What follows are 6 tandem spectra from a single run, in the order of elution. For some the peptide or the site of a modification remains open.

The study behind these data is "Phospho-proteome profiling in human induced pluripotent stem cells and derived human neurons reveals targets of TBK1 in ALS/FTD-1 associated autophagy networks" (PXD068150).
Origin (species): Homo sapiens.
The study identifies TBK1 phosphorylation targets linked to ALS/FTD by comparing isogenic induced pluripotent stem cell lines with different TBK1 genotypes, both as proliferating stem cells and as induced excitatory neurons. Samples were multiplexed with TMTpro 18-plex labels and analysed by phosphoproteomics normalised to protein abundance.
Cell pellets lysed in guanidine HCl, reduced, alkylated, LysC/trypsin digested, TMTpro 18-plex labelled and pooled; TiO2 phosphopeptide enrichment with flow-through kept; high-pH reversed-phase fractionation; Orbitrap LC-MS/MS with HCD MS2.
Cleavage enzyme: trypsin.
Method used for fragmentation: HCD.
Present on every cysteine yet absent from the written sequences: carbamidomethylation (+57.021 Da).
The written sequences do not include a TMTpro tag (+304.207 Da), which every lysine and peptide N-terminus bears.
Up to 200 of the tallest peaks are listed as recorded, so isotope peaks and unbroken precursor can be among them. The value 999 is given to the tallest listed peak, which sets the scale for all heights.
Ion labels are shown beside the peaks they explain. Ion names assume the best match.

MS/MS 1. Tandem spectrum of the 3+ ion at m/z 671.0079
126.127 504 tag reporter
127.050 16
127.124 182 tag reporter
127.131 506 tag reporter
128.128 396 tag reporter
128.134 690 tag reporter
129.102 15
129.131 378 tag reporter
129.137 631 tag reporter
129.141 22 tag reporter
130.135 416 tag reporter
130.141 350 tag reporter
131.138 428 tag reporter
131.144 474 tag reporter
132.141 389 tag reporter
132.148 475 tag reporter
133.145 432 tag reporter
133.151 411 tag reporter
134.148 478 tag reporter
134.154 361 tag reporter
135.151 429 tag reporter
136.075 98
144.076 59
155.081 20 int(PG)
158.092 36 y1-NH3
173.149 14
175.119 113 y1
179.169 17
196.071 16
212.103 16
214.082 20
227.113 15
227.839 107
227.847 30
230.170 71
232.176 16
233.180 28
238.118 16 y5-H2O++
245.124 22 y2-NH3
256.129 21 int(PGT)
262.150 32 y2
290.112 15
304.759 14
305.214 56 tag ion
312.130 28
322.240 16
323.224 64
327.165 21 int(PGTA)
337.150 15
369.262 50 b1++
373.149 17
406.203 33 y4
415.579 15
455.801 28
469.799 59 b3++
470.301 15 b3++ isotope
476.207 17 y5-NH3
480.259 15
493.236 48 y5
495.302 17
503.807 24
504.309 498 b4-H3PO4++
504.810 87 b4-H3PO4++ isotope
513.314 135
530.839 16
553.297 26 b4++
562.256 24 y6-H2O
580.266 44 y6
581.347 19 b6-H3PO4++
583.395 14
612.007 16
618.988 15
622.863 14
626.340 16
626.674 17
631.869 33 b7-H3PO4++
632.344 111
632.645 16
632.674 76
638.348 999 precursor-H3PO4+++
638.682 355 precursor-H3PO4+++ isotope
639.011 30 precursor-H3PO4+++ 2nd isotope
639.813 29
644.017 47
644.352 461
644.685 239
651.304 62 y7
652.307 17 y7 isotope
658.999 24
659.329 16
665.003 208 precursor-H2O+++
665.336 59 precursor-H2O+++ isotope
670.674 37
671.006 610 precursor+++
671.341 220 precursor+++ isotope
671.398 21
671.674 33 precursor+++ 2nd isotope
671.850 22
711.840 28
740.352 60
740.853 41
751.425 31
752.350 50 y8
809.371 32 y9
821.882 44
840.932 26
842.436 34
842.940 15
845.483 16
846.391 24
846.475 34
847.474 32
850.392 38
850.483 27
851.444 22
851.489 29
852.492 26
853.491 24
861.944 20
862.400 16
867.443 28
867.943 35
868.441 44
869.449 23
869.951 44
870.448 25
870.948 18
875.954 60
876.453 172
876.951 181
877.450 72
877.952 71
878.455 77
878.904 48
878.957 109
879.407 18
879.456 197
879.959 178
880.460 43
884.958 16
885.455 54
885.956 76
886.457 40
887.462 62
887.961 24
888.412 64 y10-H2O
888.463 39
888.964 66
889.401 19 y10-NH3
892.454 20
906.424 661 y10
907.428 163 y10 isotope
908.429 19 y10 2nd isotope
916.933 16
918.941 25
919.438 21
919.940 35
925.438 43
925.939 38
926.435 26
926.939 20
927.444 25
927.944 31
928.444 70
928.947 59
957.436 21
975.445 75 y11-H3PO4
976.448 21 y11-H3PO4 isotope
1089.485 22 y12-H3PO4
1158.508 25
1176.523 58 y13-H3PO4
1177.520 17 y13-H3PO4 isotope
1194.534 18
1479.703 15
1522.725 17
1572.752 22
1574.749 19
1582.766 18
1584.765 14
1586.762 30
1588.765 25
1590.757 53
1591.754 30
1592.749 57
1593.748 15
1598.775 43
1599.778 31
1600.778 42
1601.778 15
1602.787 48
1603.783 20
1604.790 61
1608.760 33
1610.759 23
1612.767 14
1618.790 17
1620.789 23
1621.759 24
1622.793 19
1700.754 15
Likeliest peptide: KSNS(+79.97)PGTASSGSSR
Confidence: very strong
Not ruled out: none in contention
Mods: phosphorylation on S4 | Monoisotopic mass: 2010.0028 Da | Backbone bonds with an ion: 11 of 13 | Source protein: Zinc finger C2HC domain-containing protein 1A (ZC2HC1A, Q96GY0) | Taxon: Homo sapiens

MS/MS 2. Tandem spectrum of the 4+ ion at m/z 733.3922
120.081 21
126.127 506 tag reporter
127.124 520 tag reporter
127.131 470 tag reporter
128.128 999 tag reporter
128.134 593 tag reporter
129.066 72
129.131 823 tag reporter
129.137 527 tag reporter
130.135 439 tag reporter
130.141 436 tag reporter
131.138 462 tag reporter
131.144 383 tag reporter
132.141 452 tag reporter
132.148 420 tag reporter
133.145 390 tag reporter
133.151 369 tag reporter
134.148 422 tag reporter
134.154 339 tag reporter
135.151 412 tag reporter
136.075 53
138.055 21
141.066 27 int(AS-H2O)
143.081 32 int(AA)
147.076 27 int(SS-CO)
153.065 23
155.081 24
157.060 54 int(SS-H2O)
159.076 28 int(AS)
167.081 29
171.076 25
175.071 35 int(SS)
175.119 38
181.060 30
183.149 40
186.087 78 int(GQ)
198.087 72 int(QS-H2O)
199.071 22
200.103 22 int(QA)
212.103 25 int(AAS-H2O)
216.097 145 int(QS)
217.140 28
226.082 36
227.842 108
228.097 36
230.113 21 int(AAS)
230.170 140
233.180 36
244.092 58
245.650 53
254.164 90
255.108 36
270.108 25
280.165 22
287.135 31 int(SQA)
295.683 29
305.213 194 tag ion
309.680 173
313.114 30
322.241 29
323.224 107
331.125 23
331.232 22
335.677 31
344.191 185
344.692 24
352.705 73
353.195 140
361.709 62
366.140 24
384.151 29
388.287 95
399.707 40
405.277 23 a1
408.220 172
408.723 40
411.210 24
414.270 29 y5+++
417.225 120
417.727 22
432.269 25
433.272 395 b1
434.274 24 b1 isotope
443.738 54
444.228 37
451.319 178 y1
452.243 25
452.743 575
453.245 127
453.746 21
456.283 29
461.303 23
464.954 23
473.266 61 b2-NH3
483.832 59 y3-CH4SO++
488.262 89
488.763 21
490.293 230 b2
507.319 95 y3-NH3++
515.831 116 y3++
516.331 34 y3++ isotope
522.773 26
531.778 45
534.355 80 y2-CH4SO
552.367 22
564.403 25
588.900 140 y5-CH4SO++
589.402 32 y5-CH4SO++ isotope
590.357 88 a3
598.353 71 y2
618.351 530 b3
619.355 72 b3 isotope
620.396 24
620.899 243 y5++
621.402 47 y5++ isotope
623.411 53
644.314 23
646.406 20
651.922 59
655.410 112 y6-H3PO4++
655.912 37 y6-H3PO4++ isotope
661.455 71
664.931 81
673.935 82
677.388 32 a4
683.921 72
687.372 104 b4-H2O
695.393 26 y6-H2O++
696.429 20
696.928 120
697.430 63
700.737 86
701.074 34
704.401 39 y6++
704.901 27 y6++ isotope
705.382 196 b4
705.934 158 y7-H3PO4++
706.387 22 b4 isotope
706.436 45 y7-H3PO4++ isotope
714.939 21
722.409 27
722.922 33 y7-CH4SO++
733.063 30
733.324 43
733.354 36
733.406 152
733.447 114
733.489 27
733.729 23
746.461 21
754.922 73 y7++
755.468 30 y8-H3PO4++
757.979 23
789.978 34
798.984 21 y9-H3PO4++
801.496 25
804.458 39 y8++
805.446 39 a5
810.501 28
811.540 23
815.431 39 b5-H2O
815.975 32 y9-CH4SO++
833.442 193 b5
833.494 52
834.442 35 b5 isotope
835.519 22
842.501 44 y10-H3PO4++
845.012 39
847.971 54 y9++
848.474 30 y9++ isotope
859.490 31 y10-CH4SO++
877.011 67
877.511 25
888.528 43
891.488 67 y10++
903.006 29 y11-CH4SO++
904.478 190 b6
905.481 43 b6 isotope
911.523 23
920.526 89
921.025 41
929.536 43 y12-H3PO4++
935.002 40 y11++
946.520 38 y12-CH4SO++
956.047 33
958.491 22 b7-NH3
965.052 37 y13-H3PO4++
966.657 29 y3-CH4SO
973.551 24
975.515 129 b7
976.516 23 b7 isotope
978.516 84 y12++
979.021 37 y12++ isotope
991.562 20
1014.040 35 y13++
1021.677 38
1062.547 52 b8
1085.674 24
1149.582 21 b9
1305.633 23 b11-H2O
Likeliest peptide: QGQSQAASSSSVTS(+79.97)PIKM(+15.99)K
Confidence: very strong
Not ruled out: none in contention
Mods: phosphorylation on S14 and oxidation on M18 | Monoisotopic mass: 2929.5402 Da | Backbone bonds with an ion: 17 of 18 | Source protein: Cyclin-T2 (CCNT2, O60583) | Taxon: Homo sapiens

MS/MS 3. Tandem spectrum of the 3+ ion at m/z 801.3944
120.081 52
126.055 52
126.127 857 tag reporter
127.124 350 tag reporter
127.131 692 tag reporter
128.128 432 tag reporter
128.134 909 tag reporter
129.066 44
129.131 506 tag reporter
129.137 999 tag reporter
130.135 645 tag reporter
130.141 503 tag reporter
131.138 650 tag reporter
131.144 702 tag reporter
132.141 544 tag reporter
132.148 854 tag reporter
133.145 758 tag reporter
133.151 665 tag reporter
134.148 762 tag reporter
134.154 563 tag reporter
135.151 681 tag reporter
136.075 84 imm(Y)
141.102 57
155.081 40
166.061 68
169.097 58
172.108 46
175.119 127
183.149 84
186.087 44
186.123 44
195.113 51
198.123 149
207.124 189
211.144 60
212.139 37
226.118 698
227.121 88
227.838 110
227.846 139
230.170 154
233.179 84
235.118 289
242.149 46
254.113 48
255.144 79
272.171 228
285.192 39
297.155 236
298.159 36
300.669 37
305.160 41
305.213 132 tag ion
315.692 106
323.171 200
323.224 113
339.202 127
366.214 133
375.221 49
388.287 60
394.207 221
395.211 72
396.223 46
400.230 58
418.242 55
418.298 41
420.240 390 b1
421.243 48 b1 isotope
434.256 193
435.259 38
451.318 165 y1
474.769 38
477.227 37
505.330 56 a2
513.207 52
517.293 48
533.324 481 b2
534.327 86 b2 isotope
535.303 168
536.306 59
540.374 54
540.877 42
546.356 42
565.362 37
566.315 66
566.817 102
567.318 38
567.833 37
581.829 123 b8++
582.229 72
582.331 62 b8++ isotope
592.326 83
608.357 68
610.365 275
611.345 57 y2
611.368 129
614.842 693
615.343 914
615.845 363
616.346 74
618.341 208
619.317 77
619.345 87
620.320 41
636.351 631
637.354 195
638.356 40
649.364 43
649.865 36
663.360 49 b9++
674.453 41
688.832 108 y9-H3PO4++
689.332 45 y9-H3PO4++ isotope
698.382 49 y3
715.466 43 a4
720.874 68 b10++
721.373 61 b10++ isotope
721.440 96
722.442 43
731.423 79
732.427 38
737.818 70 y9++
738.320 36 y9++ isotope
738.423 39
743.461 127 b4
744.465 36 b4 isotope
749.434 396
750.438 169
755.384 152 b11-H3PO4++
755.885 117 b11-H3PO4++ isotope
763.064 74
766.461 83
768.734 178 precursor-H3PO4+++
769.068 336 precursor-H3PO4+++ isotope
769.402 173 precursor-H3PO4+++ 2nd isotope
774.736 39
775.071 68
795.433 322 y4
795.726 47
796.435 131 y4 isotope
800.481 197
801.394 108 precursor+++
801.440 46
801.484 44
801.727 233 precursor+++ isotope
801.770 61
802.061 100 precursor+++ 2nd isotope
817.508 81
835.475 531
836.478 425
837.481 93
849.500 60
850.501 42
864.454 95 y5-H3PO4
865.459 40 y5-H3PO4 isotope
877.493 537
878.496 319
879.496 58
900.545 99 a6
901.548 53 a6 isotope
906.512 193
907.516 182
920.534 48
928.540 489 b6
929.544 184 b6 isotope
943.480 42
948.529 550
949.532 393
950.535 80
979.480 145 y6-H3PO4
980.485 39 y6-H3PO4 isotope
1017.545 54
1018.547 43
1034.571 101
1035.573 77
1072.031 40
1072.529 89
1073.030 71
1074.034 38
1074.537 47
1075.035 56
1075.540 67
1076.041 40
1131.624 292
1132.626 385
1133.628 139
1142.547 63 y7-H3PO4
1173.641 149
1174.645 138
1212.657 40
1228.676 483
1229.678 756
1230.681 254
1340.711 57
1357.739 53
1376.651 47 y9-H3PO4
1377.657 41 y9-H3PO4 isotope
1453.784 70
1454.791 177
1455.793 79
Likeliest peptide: DLPLGQPHYDS(+79.97)PSCK
Confidence: very strong
Not ruled out: none in contention
Mods: phosphorylation on S11 | Monoisotopic mass: 2401.1634 Da | Backbone bonds with an ion: 11 of 14 | Source protein: Transcription factor Gibbin (AHDC1, Q5TGY3) | Taxon: Homo sapiens
Probable second peptide in the scan: ETTLQAPQPPQAPQPLQPR [z=3] - 175.119 y1, 272.171 y2, 400.230 y3, 535.303 b2, 610.365 y5, 636.351 b3, 738.423 y6, 749.434 b4, 835.475 y7, 877.493 b5, 906.512 y8, 948.529 b6, 1034.571 y9, 1131.624 y10, 1173.641 b8, 1228.676 y11, 1453.784 y13

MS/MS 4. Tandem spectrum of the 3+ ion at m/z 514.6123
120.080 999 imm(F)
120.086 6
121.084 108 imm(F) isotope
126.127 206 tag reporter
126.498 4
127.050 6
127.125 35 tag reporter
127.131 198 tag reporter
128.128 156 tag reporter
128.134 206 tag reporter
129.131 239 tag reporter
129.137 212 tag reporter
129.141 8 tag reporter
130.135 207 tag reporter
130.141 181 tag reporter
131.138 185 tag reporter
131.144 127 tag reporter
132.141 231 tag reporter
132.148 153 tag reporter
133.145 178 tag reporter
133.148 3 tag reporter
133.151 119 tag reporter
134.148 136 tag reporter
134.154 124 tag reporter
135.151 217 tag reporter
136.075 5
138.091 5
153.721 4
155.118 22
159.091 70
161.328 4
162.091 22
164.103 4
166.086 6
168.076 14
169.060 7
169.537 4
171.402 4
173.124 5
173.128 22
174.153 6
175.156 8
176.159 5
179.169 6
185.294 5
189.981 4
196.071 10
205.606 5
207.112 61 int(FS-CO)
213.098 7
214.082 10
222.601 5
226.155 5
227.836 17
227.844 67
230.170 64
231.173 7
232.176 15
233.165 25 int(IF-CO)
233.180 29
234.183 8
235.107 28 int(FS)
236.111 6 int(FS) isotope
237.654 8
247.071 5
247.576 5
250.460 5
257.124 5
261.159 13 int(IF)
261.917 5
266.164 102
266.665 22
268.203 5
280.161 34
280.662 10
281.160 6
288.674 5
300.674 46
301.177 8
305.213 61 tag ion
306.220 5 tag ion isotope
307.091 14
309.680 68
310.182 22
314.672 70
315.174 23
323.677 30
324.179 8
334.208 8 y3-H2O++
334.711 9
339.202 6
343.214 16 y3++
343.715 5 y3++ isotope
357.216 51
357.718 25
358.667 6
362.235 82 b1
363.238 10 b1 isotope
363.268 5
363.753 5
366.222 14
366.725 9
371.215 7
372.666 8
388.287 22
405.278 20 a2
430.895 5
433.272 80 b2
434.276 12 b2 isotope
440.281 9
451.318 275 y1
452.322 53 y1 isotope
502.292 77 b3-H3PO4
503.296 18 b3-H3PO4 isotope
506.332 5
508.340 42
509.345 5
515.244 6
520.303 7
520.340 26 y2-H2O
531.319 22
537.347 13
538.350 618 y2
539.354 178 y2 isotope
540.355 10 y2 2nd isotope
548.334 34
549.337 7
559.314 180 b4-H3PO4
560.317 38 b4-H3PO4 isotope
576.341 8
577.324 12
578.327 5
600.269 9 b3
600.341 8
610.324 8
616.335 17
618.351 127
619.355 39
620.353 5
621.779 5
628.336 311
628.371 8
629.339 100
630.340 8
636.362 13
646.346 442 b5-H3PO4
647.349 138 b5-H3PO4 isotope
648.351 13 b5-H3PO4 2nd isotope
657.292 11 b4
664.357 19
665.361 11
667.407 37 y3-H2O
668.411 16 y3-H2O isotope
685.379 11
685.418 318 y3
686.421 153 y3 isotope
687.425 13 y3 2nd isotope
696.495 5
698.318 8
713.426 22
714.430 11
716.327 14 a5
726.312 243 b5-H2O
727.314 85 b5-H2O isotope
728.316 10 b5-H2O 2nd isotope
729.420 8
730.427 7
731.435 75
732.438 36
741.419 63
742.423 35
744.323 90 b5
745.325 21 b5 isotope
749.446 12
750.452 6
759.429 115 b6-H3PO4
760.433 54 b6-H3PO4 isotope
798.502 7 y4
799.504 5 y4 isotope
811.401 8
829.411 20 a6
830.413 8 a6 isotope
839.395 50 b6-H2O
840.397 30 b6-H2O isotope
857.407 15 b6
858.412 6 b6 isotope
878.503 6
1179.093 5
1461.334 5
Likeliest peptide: GAS(+79.97)GSIFSK
Confidence: very strong
Not ruled out: none in contention
Mods: phosphorylation on S3 | Monoisotopic mass: 1540.8148 Da | Backbone bonds with an ion: 8 of 8 | Source protein: Serine/threonine-protein kinase MARK2 (MARK2, Q7KZI7) | Taxon: Homo sapiens

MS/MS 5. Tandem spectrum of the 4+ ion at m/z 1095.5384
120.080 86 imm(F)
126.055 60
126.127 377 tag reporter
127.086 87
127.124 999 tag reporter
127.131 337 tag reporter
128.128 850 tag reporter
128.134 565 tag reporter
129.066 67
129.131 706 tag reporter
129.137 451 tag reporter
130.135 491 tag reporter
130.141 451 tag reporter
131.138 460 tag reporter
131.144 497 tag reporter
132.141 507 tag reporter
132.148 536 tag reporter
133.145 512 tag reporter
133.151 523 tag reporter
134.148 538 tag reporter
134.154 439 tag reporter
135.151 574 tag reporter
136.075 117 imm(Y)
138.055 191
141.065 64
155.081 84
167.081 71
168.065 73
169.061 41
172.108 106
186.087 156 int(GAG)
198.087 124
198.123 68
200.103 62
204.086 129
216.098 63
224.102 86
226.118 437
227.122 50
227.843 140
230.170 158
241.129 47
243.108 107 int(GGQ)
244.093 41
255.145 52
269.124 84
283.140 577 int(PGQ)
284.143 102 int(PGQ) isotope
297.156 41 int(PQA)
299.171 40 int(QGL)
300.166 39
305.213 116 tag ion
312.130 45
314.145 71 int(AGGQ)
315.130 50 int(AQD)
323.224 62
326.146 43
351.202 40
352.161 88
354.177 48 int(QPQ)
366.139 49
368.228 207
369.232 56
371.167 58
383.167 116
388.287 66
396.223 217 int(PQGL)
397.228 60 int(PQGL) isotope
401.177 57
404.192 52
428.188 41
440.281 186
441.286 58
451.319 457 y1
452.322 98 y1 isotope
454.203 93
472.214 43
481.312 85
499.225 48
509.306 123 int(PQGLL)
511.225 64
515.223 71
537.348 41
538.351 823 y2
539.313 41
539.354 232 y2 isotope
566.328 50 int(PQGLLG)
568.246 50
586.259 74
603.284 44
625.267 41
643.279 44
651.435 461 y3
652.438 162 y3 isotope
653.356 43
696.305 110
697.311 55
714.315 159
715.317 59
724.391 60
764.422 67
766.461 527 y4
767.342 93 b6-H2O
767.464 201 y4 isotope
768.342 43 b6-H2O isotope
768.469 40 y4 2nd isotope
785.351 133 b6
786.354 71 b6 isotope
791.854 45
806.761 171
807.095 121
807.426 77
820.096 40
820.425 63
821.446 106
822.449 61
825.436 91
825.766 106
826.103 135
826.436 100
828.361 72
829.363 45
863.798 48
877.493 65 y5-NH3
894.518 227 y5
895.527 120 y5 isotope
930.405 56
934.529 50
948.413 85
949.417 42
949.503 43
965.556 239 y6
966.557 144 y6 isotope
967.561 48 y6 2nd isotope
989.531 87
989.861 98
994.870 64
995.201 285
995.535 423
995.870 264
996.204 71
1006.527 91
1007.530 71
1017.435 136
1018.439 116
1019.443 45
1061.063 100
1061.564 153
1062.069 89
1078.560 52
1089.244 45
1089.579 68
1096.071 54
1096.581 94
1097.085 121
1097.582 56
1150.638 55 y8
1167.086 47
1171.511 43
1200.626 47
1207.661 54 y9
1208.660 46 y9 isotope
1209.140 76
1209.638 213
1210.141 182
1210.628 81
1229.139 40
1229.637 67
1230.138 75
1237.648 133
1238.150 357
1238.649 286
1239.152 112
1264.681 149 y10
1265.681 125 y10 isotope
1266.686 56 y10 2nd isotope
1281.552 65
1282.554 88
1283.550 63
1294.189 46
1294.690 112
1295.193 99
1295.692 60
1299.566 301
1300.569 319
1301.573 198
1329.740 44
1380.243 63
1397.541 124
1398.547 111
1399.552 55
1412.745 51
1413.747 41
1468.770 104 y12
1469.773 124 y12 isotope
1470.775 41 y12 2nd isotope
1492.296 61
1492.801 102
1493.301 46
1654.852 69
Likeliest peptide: AS(+79.97)GAGGAGGQAYSPGQPQGLLGPQAYGQGFGGGQAQDLSK
Confidence: weak
Not ruled out: ASGAGGAGGQAYS(+79.97)PGQPQGLLGPQAYGQGFGGGQAQDLSK (very weak); ASGAGGAGGQAY(+79.97)SPGQPQGLLGPQAYGQGFGGGQAQDLSK (very weak)
Source protein: Proline-rich protein 12 (PRR12, Q9ULL5) | Taxon: Homo sapiens

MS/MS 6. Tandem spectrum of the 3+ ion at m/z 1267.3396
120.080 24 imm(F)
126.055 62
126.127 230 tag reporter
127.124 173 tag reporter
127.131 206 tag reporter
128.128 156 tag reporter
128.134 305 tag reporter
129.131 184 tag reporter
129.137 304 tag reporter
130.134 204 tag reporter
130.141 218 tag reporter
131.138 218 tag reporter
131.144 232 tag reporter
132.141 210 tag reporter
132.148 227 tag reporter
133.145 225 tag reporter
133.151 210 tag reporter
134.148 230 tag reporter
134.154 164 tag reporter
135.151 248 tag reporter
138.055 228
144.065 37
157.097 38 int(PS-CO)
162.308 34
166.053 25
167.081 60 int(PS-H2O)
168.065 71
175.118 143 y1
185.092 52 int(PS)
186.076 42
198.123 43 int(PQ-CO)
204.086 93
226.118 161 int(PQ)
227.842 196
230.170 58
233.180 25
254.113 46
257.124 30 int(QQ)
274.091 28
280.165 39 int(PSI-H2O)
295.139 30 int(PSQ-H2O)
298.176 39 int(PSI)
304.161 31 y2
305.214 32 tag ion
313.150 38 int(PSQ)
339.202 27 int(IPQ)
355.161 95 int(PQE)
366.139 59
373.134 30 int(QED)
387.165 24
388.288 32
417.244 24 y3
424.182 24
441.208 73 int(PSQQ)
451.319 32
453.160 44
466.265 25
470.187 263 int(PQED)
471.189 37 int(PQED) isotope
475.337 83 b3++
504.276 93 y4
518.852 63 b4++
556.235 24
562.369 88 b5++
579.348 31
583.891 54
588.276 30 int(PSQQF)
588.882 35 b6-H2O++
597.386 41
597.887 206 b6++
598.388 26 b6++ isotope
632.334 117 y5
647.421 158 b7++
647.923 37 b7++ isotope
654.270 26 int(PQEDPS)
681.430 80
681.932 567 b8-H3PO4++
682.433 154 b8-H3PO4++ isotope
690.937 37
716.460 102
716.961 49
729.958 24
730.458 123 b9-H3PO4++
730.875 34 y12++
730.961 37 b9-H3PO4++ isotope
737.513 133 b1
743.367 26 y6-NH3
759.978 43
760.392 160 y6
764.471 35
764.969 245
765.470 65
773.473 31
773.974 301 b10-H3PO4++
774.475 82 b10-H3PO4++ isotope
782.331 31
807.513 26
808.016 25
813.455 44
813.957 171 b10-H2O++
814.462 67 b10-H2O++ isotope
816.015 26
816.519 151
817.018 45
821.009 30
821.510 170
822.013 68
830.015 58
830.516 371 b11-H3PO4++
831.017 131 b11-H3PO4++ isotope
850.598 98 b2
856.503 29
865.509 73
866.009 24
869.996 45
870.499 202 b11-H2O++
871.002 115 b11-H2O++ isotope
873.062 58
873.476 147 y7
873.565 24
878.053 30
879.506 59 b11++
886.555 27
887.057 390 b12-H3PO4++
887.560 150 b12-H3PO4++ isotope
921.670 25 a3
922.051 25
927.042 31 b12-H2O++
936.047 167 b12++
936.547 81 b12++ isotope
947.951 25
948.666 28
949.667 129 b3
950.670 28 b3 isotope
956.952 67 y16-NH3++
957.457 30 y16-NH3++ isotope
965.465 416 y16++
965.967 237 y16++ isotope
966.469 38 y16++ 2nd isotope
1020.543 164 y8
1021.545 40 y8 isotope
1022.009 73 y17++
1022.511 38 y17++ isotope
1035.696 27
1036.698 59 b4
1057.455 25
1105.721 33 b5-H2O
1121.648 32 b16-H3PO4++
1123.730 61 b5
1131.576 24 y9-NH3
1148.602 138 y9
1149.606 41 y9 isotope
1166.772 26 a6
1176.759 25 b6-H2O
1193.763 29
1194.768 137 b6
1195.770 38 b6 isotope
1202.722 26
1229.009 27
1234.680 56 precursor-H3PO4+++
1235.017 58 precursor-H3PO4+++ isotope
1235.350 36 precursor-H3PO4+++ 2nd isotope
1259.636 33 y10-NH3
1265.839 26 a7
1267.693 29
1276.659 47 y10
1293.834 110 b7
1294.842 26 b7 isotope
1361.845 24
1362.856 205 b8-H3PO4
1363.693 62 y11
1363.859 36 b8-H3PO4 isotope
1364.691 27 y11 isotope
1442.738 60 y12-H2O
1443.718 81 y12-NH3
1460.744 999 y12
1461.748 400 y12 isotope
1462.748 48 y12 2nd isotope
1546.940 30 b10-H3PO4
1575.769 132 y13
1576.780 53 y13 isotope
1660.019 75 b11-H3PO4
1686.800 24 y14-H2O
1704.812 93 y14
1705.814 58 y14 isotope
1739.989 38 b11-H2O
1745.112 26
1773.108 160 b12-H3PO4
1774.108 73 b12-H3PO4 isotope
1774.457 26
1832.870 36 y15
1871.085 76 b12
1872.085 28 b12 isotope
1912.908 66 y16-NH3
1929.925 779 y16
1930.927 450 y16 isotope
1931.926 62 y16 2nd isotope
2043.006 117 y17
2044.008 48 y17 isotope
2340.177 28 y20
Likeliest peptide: KLVSSAVS(+79.97)PSIIPQEDPSQQFLQQSLER
Confidence: very strong
Not ruled out: none in contention
Mods: phosphorylation on S8 | Monoisotopic mass: 3799.0054 Da | Backbone bonds with an ion: 25 of 27 | Source protein: Integrator complex subunit 4 (INTS4, Q96HW7) | Taxon: Homo sapiens